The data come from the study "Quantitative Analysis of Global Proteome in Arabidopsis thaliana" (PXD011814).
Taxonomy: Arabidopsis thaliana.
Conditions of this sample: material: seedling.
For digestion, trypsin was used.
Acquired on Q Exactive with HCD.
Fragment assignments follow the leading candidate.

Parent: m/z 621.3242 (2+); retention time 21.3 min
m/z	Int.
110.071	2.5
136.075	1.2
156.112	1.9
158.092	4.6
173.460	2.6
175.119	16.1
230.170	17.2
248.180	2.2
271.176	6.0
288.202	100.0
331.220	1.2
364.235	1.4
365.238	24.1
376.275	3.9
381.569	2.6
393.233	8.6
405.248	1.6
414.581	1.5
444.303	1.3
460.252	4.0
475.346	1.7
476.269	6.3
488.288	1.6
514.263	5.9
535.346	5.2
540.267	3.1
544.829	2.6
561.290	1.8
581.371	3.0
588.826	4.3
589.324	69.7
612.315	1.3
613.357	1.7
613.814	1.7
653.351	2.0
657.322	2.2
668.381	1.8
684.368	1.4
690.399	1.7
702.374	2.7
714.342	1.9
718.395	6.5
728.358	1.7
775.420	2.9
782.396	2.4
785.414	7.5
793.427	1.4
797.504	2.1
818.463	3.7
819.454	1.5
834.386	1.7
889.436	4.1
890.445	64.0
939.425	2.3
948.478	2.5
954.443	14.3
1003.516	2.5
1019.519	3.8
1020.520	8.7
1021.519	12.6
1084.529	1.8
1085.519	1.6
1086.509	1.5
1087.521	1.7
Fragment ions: 175.12: y1+ +R, 288.20: y2+ +L, 460.25: y4+ +GD, 702.37: y6+ +IE, 393.23: b1+ +(+229.16)-Y, 540.27: b2+ +M(+15.99), 653.35: b3+ +I, 782.40: b4+ +E, 954.44: b6+ +GD, 158.09: y1-NH3+, 271.18: y2-NH3+, 684.37: y6-H2O+, 785.41: y7-CH4SO+, 476.27: b2-CH4SO+, 718.40: b4-CH4SO+, 775.42: b5-CH4SO+, 890.45: b6-CH4SO+, 365.24: a1+, 589.32: prec-CH4SO++, 612.32: prec-H2O++, 136.08: imm Y, 230.17: cleaved tag
Shortlist:
  (+229.16)-YM(+15.99)IEGDLR	99%
Molecular formula: C51[13C]4H89N12[15N]O17S
Calculated monoisotopic mass: 1240.6325 Da
Precursor mass error: +1.1 ppm
Explained intensity: 76%
Backbone bonds with an ion: 6 of 7
Measured neutral mass: 1240.634 Da